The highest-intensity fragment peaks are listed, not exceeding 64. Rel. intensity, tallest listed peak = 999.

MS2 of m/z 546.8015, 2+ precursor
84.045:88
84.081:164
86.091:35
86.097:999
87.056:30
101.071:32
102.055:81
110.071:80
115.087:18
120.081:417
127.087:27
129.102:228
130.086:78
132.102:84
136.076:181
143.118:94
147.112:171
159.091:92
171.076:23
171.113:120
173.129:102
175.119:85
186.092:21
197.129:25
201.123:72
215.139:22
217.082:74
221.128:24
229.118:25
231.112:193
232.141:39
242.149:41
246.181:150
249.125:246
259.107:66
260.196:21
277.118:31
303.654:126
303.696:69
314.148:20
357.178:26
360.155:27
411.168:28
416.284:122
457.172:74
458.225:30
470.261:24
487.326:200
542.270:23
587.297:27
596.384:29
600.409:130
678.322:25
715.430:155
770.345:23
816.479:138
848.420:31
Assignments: y1 +K (147.112), y2 +V (246.181), y4 +GI (416.284), y5 +A (487.326), y6 +I (600.409), y7 +D (715.430), y8 +T (816.479), b2 +EF (277.118), y1-H2O (129.102), y1-NH3 (130.086), b2-H2O (259.107), b3-H2O (360.155), a1 (102.055), a2 (249.125), int. GI-CO (143.118), int. GI (171.113), int. DI-CO (201.123), int. TD (217.082), int. DI (229.118), int. IAG (242.149), int. DIAG (357.178), Imm-E-H2O (84.045), Imm-K-NH3 (84.081), Imm-L/I (86.097), Imm-F (120.081)
Leading candidate: EFTDIAGIVK (confidence 0.99)
PTMs: none
Mass error: +2.0 ppm
Intensity explained: 70%
Source protein: Ribosome-binding ATPase YchF (ychF, A0AAX1K1Y5)
Protein positions: 69-78
Organism: Streptococcus mutans
Peptide ends: one end was not made by the enzyme
Residues the ladder does not order: E1-F2, G7-I8

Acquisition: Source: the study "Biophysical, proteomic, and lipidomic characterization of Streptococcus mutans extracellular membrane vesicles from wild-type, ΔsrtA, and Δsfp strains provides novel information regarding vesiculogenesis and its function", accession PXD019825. Sample origin: Streptococcus mutans serotype C. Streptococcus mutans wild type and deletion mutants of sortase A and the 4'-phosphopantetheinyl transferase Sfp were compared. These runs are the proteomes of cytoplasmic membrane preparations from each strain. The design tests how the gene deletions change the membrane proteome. Experimental condition: material: cytoplasmic membrane; medium: Terleckyj defined medium; genotype: wild type. Peptides were generated by digestion with trypsin. What were the spectra measured on? Q Exactive HF.